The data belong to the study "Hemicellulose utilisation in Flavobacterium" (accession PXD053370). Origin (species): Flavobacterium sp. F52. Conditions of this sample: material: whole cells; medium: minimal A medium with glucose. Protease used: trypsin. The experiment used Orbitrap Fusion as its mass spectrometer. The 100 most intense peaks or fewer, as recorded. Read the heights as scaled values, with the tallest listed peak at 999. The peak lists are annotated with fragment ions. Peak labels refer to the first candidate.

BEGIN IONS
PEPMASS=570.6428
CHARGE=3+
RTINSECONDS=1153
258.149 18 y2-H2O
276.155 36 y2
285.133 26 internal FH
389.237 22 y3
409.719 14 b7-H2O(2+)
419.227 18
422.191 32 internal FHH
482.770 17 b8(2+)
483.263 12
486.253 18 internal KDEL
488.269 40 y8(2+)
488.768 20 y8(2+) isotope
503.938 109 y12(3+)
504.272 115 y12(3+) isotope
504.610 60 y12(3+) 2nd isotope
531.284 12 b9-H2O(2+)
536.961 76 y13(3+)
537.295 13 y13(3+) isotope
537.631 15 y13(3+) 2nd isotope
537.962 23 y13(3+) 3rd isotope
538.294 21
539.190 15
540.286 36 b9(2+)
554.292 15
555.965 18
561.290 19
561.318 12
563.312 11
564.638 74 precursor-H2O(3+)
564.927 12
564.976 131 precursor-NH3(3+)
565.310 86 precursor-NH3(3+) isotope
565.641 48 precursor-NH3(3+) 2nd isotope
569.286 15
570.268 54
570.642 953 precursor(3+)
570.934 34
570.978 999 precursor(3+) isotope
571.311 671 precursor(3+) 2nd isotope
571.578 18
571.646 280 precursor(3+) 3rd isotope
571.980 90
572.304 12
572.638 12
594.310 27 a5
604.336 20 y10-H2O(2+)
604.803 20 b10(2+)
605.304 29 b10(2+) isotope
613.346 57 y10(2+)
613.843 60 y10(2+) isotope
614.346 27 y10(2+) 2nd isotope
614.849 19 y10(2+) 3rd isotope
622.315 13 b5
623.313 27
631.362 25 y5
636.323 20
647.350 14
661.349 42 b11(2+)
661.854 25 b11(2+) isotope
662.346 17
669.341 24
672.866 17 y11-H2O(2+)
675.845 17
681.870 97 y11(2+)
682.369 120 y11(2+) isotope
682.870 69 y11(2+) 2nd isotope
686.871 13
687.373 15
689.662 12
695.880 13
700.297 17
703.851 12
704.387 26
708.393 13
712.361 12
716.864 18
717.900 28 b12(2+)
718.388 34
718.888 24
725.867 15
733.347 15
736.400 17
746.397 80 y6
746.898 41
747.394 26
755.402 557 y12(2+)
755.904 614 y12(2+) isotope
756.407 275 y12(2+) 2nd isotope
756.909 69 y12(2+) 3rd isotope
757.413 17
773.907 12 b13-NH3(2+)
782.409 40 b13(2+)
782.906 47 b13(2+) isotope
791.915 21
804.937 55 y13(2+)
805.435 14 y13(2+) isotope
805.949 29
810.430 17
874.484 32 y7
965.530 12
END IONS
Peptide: TVFHHLTKDELIEK, 99%
PTMs: none
Monoisotopic mass: 1708.9148 Da
Precursor error: -4.8 ppm
Matched intensity: 87%
Cleavages seen: 13 of 13
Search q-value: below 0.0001